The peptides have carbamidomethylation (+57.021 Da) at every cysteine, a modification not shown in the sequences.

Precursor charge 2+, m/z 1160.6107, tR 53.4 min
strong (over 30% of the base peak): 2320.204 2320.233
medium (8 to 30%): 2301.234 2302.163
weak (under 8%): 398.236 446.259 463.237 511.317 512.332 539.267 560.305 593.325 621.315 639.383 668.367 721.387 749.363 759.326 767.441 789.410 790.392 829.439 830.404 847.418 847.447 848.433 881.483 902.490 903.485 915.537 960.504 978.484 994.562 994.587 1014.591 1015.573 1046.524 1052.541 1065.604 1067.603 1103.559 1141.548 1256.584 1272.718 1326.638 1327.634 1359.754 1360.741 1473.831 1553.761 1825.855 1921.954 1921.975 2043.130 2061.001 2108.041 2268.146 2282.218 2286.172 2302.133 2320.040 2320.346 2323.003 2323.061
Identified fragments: [(398.236, "b4"), (446.259, "y4"), (511.317, "b5"), (593.325, "y5"), (639.383, "b6"), (721.387, "y6"), (767.441, "b7"), (881.483, "b8"), (978.484, "y8"), (994.562, "b9"), (1065.604, "b10"), (1141.548, "y9"), (1326.638, "y11"), (1553.761, "y13"), (2061.001, "b18"), (2108.041, "y18"), (2320.204, "parent")]
Candidates, best first:
1. VLNALQQNIANYEQQFGEIK, confident, 99%
PTMs: none
Chemical formula: C103H162N28O33
Error: +9.0 ppm
Matched intensity: 45%
Cleavages seen: 14 of 19
Protein: DUF3467 domain-containing protein (D1631_16835, A0A3M7L7V4)
Protein positions: 68-87
Taxon: Chryseobacterium nematophagum
Order not fixed by the main ion series: V1-L2, N3-A4, E13-Q14, G17-E18, I19-K20
Probable second peptide in the scan: IYNATGQVISSGIILNNSIDVK, charge 2, m/z 1160.13; its peaks: y7 789.410, y8 902.490, y9 1015.573, y12 1272.718, y13 1359.754

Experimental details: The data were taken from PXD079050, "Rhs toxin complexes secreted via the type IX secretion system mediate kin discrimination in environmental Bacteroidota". Sample species: Chryseobacterium nematophagum. Sample conditions: material: culture supernatant (secreted proteins); genotype: wild type; time: overnight culture; extract: TCA precipitation. Proteolysis: trypsin. Recorded on timsTOF HT.